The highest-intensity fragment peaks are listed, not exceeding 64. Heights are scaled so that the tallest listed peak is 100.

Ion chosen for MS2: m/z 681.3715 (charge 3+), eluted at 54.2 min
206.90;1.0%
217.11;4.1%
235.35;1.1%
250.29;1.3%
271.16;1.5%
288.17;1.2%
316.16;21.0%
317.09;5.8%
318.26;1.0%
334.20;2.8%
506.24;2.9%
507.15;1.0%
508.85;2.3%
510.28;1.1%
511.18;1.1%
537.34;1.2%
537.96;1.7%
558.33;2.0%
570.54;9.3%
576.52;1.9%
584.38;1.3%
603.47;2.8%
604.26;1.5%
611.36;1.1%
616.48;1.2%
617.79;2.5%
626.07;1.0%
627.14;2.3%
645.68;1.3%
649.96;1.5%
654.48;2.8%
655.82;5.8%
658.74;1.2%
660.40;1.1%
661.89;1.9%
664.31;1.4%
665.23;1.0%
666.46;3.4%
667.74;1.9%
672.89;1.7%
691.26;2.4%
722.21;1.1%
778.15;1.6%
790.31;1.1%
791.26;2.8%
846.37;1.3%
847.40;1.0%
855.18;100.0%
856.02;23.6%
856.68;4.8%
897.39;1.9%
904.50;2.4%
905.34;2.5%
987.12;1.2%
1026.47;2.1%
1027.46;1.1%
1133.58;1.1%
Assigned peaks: 691.26: y6, 508.85: y9++, 855.18: y16++, 570.54: y16+++, 904.50: y17++, 603.47: y17+++, 334.20: b3, 1026.47: b10, 627.14: b12++, 558.33: y5-H2O, 217.11: b2-H2O, 316.16: b3-H2O, 617.79: b12-H2O++, 1027.46: b10 iso1
Proposed peptides:
* FSVPGFK[+6.0201]AEGPEVDVNLPK[+6.0201] (secure)
Formula: C82[13C]12H144N22O28; Monoisotopic mass: 2041.0923 Da; Error: +0.2 ppm; Intensity explained: 61%; Backbone bonds with an ion: 5 of 18; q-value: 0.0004; Organism: Mus musculus

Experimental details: The specimen is from Mus musculus. Sample conditions: treatment: pulsed SILAC heavy lysine diet. Protease for the digest: trypsin. Fragmented using CID. Fragment m/z values are accurate only to about 0.5.